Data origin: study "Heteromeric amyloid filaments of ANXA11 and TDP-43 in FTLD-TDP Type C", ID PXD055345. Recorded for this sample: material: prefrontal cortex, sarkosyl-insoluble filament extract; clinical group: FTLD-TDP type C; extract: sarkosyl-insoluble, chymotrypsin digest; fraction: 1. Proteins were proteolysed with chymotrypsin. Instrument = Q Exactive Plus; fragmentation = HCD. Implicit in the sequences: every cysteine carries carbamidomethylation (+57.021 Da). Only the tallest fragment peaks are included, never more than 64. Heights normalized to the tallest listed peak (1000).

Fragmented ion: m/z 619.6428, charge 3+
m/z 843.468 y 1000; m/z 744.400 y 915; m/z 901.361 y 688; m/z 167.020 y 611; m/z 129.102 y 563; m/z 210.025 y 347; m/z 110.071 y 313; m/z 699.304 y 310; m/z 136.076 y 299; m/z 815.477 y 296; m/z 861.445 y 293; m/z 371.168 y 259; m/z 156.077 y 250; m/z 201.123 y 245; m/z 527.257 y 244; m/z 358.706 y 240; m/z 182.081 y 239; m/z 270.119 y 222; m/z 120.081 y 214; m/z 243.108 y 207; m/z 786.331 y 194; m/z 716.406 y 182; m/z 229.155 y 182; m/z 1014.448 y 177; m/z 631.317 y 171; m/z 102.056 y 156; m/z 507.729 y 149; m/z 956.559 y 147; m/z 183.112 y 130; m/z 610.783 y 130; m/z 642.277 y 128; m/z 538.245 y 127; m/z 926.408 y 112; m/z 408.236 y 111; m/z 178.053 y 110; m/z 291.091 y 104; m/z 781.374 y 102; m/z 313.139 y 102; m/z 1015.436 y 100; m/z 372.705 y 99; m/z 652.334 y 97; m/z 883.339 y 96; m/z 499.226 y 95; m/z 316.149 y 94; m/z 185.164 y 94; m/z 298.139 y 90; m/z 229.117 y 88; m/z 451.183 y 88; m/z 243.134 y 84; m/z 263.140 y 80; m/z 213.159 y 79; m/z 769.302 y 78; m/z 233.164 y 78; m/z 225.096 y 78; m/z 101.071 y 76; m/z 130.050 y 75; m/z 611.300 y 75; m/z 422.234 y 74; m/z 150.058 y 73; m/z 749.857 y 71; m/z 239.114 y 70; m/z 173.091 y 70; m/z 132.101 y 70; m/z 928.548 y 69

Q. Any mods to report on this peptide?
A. No, none.

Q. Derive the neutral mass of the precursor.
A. It comes to 1855.907 Da, via (m/z − 1.00728) × 3.

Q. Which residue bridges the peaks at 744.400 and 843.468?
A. A gap of 99.068 fits valine (V), residue mass 99.068.

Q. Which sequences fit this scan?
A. ASGRTTGIVLDSGDGVTHN
Reliability: 99%

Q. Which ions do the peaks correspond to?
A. 270.119 -> y2, 371.168 -> y3, 527.257 -> y5, 642.277 -> y6, 699.304 -> y7, 786.331 -> y8, 901.361 -> y9, 451.183 -> y9++, 1014.448 -> y10, 507.729 -> y10++, 631.317 -> b7, 744.400 -> b8, 372.705 -> b8++, 843.468 -> b9, 422.234 -> b9++, 956.559 -> b10, 769.302 -> y8-NH3, 883.339 -> y9-H2O, 716.406 -> a8, 815.477 -> a9, 183.112 -> internal VT-H2O, 185.164 -> internal IV-CO, 201.123 -> internal VT, 213.159 -> internal IV, 229.117 -> internal LD, 239.114 -> internal TH, 298.139 -> internal LDS-H2O, 316.149 -> internal LDS, 110.071 -> imm. H

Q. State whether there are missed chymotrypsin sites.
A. Number missed: 1, directly after L10.

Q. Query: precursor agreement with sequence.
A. Calc. m/z 619.6414, error +2.2 ppm.

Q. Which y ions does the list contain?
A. y2, y3, y5, y6, y7, y8, y9 and y10.